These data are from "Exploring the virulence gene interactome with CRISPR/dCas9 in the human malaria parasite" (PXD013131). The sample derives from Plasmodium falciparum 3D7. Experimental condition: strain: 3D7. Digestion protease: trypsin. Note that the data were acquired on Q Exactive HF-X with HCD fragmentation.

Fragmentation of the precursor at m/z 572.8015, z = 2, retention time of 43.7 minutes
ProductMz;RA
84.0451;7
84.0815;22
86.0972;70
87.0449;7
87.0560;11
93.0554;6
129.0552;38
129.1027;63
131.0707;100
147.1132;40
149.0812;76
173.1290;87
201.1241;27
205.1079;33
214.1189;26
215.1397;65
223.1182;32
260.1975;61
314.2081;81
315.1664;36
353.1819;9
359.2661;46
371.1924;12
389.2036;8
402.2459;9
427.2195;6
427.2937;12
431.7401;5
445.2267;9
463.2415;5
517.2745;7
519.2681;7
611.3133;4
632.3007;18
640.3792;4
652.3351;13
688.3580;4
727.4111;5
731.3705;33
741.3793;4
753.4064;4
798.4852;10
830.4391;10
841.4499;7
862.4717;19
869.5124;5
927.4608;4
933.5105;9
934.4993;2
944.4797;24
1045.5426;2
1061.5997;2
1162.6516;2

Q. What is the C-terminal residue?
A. It is arginine (R).

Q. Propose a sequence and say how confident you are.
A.
1. SINVVDDNIR [99%]

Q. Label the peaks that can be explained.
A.
m/z 402.25: y3
m/z 517.27: y4
m/z 632.30: y5
m/z 731.37: y6
m/z 830.44: y7
m/z 944.48: y8
m/z 201.12: b2
m/z 315.17: b3
m/z 927.46: y8-NH3
m/z 173.13: a2
m/z 86.10: imm(L/I)
m/z 87.06: imm(N)